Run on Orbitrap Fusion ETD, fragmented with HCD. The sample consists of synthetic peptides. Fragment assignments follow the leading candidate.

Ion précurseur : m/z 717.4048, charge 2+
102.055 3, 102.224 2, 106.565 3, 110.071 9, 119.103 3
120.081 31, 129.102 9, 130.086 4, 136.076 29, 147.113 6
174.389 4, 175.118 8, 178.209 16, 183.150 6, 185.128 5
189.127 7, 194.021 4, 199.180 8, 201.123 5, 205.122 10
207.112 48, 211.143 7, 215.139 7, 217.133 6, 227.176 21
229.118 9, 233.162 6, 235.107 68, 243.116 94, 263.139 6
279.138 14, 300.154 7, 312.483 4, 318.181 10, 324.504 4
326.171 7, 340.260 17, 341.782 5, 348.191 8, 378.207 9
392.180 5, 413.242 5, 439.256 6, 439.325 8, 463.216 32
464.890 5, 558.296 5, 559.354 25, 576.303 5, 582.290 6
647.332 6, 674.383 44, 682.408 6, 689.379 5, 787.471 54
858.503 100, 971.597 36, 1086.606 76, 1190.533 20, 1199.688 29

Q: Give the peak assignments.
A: 175.118 y1 +R | 559.354 y5 | 674.383 y6 +D | 787.471 y7 +L | 858.503 y8 +A | 971.597 y9 +I | 1086.606 y10 +D | 1199.688 y11 +L | 235.107 b2 +AY | 348.191 b3 +L | 463.216 b4 +D | 576.303 b5 +I | 647.332 b6 +A | 558.296 b5-18 | 207.112 a2 | 185.128 internal IA | 201.123 internal LS | 229.118 internal LD | 300.154 internal DIA | 392.180 internal YLD | 413.242 internal LDIA | 136.076 immonium Y

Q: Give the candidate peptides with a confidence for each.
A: AYLDIALDALSIR
Confidence: almost certain, 99%
Next best: none close

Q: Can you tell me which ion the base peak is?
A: Identity of m/z 858.503: y8 - the last 8 residues (ALDALSIR), charge 1+.